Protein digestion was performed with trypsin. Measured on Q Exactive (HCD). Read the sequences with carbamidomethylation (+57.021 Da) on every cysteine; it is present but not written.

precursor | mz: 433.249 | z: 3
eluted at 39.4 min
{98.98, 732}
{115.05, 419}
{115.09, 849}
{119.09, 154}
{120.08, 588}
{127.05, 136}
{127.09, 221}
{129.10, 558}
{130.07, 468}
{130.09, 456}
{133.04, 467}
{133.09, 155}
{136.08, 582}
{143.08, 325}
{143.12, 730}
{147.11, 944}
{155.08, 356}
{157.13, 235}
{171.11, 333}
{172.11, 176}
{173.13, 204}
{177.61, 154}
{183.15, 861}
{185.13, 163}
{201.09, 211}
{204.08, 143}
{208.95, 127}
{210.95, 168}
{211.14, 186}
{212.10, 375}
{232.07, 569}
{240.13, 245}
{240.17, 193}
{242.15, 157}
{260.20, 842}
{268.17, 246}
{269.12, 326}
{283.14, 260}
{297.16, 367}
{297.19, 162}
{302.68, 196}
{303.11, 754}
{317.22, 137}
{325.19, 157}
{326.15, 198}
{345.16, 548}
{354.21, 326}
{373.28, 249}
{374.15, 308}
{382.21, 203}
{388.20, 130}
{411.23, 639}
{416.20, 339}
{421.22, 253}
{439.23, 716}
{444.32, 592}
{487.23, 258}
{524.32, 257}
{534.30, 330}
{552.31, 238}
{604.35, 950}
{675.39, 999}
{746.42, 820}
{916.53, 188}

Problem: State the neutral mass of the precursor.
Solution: 1296.725 Da, calculated as (m/z − 1.00728) × 3.

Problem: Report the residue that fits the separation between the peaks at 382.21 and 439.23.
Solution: Between the peaks lies a gap of 57.02, matching glycine (G), for which the residue mass is 57.02.

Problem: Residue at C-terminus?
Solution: Lysine (K)

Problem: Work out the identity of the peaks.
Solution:
y1 +K 147.11
y2 +L 260.20
y3 +I 373.28
y4 +A 444.32
y5 +C 604.35
y5++ 302.68
y6 +A 675.39
y7 +A 746.42
y9 +GI 916.53
b2 +GG 115.05
b4 +GP 269.12
b5 +I 382.21
b6 +G 439.23
b7 +I 552.31
y1-H2O 129.10
y1-NH3 130.09
b6-H2O 421.22
b7-H2O 534.30
a5 354.21
a6 411.23
a7 524.32
int. GGP 212.10
int. GIA 242.15
int. GPI 268.17
int. AAC 303.11
int. GGPI 325.19
int. CAI 345.16
int. AACA 374.15
int. IAAC 416.20
immonium C(cam) 133.04

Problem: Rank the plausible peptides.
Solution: GGGPIGIAACAILK (0.90); alternatively GGGPIGLAACAILK (0.05)